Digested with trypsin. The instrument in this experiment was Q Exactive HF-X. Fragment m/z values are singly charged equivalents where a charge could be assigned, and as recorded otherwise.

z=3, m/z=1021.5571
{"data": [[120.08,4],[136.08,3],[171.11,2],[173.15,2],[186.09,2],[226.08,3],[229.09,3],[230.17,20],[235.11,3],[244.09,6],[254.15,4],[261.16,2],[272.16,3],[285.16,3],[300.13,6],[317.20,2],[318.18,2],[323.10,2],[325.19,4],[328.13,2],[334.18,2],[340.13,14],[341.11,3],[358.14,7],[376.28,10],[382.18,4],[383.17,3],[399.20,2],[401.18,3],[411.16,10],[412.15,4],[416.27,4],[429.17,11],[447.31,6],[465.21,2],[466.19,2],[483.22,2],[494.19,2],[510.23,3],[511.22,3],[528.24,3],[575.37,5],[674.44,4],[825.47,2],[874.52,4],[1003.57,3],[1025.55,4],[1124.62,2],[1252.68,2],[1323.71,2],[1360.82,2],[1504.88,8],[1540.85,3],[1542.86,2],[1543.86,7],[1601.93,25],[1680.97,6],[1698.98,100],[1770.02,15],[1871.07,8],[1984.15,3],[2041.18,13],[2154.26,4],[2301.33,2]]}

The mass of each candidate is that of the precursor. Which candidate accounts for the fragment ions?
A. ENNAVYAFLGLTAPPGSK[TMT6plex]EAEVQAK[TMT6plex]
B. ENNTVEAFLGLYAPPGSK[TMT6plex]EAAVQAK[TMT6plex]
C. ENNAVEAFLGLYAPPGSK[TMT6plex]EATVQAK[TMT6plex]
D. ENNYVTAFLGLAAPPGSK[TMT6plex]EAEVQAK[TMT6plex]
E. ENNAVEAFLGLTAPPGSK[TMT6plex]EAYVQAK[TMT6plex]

A (ENNAVYAFLGLTAPPGSK[TMT6plex]EAEVQAK[TMT6plex]).

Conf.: 99%
Fragment annotation: F immonium (120.08), Y immonium (136.08), int AV (171.11), int NA (186.09), b2-H2O (226.08), int NN (229.09), whole tag (230.17), int YA (235.11), b2 (244.09), int GLT-H2O (254.15), int FL (261.16), int GLT (272.16), int NAV (285.16), int NNA (300.13), int FLG (318.18), int AVY (334.18), b3-H2O (340.13), b3-NH3 (341.11), b3 (358.14), y1 (376.28), int YAF (382.18), int NNAV (399.20), a4 (401.18), b4-H2O (411.16), b4-NH3 (412.15), b4 (429.17), y2 (447.31), b5-H2O (510.23), b5-NH3 (511.22), b5 (528.24), y3 (575.37), y4 (674.44), int PPGSK[TMT6plex]E (825.47), y6 (874.52), y7 (1003.57), y8 (1360.82), y10 (1504.88), y11 (1601.93), y12-H2O (1680.97), y12 (1698.98), y13 (1770.02), y14 (1871.07), y15 (1984.15), y16 (2041.18), y17 (2154.26), y18 (2301.33)